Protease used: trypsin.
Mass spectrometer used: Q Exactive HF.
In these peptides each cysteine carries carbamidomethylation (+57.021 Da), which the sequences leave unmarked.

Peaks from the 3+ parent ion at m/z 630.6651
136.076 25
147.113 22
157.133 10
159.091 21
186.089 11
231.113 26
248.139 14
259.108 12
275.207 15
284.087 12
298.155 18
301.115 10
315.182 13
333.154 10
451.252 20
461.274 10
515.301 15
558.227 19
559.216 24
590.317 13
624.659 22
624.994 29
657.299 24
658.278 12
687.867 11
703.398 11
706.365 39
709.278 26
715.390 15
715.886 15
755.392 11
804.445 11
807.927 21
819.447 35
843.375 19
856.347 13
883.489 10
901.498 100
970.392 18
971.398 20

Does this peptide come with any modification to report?
No, there is none to report.

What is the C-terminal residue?
K, that is, lysine.

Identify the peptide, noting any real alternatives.
#1 QFGQDVWKPTIEGEKK, high, 99%

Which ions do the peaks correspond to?
147.113: y1; 159.091: immonium W; 186.089: internal GQ; 248.139: a2; 259.108: b2-NH3; 275.207: y2; 301.115: internal GQD; 315.182: internal WK; 333.154: b3; 451.252: y8²⁺; 461.274: y4; 515.301: y9²⁺; 558.227: b5-H2O; 559.216: b5-NH3; 590.317: y5; 624.659: parent-H2O³⁺; 624.994: parent-NH3³⁺; 657.299: b6-H2O; 658.278: b6-NH3; 703.398: y6; 715.390: y12²⁺; 715.886: y12²⁺ M+1; 804.445: y7; 807.927: y14²⁺; 843.375: b7-H2O; 883.489: y8-H2O; 901.498: y8
Probably mixed in: VQAHAGAALVNFSEDCAK, 3+, precursor 629.97. Ions: 706.365: b8; 709.278: y6; 819.447: b9; 856.347: y7; 970.392: y8